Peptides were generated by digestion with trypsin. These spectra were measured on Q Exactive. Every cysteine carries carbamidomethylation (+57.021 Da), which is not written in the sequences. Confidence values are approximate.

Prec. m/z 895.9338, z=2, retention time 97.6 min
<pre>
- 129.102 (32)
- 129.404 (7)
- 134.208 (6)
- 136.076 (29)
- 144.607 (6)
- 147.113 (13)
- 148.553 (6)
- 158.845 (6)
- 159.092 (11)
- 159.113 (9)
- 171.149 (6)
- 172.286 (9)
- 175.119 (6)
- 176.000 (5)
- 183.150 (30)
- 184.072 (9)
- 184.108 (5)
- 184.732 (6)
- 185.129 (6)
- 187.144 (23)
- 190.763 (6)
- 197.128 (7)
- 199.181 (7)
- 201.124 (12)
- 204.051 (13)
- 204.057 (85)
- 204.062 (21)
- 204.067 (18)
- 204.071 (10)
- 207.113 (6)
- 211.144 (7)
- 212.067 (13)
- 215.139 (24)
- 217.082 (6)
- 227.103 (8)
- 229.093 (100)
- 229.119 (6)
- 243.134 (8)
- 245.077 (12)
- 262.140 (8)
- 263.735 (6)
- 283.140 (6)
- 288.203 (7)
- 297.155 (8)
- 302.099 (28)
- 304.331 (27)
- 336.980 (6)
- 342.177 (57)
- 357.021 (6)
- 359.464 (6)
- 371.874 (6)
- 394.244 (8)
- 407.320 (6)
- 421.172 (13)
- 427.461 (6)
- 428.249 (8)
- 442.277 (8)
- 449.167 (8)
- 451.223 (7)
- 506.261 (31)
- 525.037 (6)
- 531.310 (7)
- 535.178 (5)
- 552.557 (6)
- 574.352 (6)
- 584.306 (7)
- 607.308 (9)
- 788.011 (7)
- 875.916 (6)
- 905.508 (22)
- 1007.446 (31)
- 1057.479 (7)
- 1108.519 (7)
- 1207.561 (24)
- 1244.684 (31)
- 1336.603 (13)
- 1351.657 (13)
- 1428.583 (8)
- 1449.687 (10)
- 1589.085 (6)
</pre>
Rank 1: NNILETVLNCATDADK (90%)
Formula: C73H123N21O29S
Theoretical neutral mass: 1789.8516 Da
Intensity explained: 31%
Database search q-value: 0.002
Neutral mass: 1789.853 Da
Cleavage: one end was not made by the enzyme
Order taken from the database: T6-V7, L8-A14
Peaks accounted for: 129.102 y1-18 | 147.113 y1 | 212.067 b2-17 | 229.093 b2 | 262.140 y2 | 302.099 DAD internal | 342.177 b3 | 428.249 TVLN internal | 584.306 b5 | 1007.446 y9 | 1207.561 y11 | 1336.603 y12 | 1449.687 y13